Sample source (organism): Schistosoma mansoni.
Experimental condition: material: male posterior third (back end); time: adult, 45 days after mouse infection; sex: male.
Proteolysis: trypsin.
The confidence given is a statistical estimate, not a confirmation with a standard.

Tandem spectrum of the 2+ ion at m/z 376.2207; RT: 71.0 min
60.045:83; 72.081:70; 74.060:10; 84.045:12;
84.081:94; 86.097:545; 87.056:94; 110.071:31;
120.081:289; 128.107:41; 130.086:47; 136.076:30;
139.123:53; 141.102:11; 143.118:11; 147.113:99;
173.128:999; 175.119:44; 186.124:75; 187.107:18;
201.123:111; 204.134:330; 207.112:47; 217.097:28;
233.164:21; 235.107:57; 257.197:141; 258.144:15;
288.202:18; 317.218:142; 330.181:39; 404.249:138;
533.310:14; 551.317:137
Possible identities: {"SLFSIGK": 0.50, "SLFSLGK": 0.50}
Precursor neutral mass: 750.427 Da
Ions assigned, assuming the first: y1 +K 147.113; y2 +G 204.134; y3 +I 317.218; y4 +S 404.249; y5 +F 551.317; b2 +SL 201.123; y1-NH3 130.086; y2-H2O 186.124; y2-NH3 187.107; y5-H2O 533.310; b3-H2O 330.181; a1 60.045; a2 173.128; int(FS-CO) 207.112; int(FS-H2O) 217.097; int(FS) 235.107; int(SIG) 258.144; K-NH3 immonium 84.081; L/I immonium 86.097; F immonium 120.081